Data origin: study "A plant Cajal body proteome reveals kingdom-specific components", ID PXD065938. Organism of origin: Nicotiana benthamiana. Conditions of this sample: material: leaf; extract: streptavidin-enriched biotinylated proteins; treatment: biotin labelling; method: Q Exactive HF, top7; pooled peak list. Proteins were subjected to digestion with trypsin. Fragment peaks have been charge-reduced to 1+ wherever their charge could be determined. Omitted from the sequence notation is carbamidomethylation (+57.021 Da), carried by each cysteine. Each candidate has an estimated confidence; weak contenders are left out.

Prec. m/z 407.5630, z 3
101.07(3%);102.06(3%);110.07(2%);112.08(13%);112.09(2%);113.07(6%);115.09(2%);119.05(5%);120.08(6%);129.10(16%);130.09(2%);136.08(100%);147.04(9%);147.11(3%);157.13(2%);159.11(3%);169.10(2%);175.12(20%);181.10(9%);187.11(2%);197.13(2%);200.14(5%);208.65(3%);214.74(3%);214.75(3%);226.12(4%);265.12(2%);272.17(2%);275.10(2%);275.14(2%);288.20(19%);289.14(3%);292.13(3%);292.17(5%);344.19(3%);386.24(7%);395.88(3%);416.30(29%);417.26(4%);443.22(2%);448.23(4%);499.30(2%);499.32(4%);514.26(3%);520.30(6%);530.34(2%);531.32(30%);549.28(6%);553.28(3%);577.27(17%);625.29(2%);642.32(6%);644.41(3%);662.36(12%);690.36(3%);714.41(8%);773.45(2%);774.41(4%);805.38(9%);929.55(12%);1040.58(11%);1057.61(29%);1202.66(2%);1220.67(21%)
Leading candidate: (pyro)-QLQHSLDKLR (99%)
Modified residues: cyclisation to pyroglutamate on the N-terminus
Molecular formula: C53H89N17O16
Theoretical neutral mass: 1219.6673 Da
Precursor mass error: -0.1 ppm
Share of listed intensity explained: 38%
Cleavages seen: 5 of 9
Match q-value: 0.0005
Neutral mass: 1219.667 Da
Order not shown by the fragments: Q1-S5
Ion assignments:
101.07(3%) "Q immonium";102.06(3%) "n/a";110.07(2%) "H immonium";112.08(13%) "n/a";112.09(2%) "R-NH3 immonium";113.07(6%) "n/a";115.09(2%) "n/a";119.05(5%) "n/a";120.08(6%) "n/a";129.10(16%) "n/a";130.09(2%) "n/a";136.08(100%) "n/a";147.04(9%) "n/a";147.11(3%) "n/a";157.13(2%) "n/a";159.11(3%) "n/a";169.10(2%) "n/a";175.12(20%) "y1";181.10(9%) "n/a";187.11(2%) "n/a";197.13(2%) "a2";200.14(5%) "y3-NH3²⁺";208.65(3%) "y3²⁺";214.74(3%) "n/a";214.75(3%) "n/a";226.12(4%) "n/a";265.12(2%) "n/a";272.17(2%) "n/a";275.10(2%) "n/a";275.14(2%) "n/a";288.20(19%) "y2";289.14(3%) "b5²⁺";292.13(3%) "n/a";292.17(5%) "n/a";344.19(3%) "n/a";386.24(7%) "n/a";395.88(3%) "n/a";416.30(29%) "y3";417.26(4%) "n/a";443.22(2%) "n/a";448.23(4%) "n/a";499.30(2%) "n/a";499.32(4%) "n/a";514.26(3%) "n/a";520.30(6%) "n/a";530.34(2%) "n/a";531.32(30%) "y4";549.28(6%) "a5";553.28(3%) "n/a";577.27(17%) "b5";625.29(2%) "n/a";642.32(6%) "n/a";644.41(3%) "y5";662.36(12%) "a6";690.36(3%) "b6";714.41(8%) "y6-NH3";773.45(2%) "n/a";774.41(4%) "n/a";805.38(9%) "b7";929.55(12%) "n/a";1040.58(11%) "n/a";1057.61(29%) "n/a";1202.66(2%) "n/a";1220.67(21%) "prec"